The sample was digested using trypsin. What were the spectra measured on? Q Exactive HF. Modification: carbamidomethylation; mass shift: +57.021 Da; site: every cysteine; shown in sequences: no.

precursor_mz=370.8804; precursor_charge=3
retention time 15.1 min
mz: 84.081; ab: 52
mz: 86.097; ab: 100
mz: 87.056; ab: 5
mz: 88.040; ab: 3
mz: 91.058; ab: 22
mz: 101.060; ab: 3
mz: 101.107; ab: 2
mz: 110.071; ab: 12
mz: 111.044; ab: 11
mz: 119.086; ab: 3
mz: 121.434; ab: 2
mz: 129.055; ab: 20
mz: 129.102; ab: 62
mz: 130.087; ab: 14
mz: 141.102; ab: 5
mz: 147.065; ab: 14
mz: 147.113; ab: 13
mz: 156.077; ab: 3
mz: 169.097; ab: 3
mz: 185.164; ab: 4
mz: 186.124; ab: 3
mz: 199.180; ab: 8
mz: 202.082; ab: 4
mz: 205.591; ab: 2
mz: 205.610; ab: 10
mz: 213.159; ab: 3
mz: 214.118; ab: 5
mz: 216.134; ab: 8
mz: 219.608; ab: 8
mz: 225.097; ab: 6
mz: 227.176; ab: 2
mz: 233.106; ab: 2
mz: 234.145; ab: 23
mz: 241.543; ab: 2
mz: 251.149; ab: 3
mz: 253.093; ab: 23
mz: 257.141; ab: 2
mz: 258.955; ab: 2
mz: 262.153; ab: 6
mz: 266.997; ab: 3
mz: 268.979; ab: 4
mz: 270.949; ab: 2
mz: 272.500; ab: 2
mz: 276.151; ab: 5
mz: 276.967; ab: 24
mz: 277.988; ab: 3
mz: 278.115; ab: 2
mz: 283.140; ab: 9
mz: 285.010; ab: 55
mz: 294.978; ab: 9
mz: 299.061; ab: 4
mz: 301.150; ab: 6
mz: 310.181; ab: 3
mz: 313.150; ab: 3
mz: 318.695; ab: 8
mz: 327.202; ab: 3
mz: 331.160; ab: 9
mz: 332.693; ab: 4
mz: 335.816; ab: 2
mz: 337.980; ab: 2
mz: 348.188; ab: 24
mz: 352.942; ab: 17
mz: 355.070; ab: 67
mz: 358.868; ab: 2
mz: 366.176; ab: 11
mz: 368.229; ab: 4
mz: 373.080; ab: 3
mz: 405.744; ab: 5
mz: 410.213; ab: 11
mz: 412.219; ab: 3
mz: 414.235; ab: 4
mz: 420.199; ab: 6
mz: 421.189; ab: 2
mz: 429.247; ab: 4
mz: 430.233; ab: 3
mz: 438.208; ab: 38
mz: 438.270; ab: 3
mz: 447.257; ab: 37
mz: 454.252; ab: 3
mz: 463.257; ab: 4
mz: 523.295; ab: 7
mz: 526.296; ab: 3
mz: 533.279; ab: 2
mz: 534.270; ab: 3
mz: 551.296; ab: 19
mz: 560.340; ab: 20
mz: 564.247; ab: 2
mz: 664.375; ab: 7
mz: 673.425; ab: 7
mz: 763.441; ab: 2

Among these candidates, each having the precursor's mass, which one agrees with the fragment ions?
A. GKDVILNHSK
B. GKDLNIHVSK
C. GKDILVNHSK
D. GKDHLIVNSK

GKDHLIVNSK, choice D.

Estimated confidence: very high
Fragment annotation: 147.11 is y1, 234.15 is y2, 348.19 is y3, 447.26 is y4, 560.34 is y5, 673.43 is y6, 405.74 is y7^2+, 463.26 is y8^2+, 186.12 is b2, 301.15 is b3, 438.21 is b4, 219.61 is b4^2+, 551.30 is b5, 276.15 is b5^2+, 664.38 is b6, 332.69 is b6^2+, 763.44 is b7, 129.10 is y1-18, 130.09 is y1-17, 216.13 is y2-18, 331.16 is y3-17, 429.25 is y4-18, 430.23 is y4-17, 454.25 is y8-18^2+, 169.10 is b2-17, 283.14 is b3-18, 420.20 is b4-18, 533.28 is b5-18, 534.27 is b5-17, 410.21 is a4, 523.30 is a5, 185.16 is int IV-28, 199.18 is int LI-28, 202.08 is int NS, 213.16 is int IV, 214.12 is int VN, 225.10 is int DH-28, 227.18 is int LI, 251.15 is int HL, 253.09 is int DH, 327.20 is int IVN, 366.18 is int DHL, 414.24 is int IVNS, 84.08 is K-17 immonium, 86.10 is L/I immonium, 87.06 is N immonium, 88.04 is D immonium, 101.11 is K immonium, 110.07 is H immonium